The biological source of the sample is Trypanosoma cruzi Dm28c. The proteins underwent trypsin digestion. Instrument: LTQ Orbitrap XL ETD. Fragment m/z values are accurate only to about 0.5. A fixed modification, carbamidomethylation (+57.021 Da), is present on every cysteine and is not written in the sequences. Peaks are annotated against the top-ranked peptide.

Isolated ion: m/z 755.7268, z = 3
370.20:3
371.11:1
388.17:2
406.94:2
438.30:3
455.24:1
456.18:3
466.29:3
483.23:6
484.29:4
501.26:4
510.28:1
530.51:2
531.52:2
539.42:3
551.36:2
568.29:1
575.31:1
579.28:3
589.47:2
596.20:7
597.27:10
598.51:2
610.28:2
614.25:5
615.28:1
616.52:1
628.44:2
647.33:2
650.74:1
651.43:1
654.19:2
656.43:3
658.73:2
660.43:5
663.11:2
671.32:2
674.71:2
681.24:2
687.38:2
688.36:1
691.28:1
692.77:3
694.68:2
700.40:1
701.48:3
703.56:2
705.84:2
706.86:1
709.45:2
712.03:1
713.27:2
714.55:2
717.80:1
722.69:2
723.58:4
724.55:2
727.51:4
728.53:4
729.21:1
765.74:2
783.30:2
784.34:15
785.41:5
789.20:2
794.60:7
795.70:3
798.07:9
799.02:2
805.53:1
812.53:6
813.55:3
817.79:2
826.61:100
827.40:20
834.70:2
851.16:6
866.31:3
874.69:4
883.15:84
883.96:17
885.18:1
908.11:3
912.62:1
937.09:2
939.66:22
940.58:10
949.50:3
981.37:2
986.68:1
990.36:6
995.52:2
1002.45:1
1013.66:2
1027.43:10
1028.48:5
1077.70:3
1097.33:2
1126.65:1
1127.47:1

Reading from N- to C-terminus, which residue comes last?
Arginine (R).

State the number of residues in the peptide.
It contains 21 residues.

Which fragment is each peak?
y8 = 812.53, y9 = 949.50, y10 = 1077.70, y10²⁺ = 539.42, y14²⁺ = 798.07, y16²⁺ = 883.15, y17²⁺ = 939.66, b5 = 501.26, b13²⁺ = 727.51, b4-H2O = 370.20, b6-NH3 or y6-NH3 = 597.27, y15²⁺ or b15²⁺ = 826.61, y8 iso1 = 813.55

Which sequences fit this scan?
DGNTLLGEM[Oxidation]QIQHPTAALIAR
Match confidence: very strong, 99%

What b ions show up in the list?
b5 and b13.

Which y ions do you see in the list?
y8, y9, y10, y14, y16 and y17.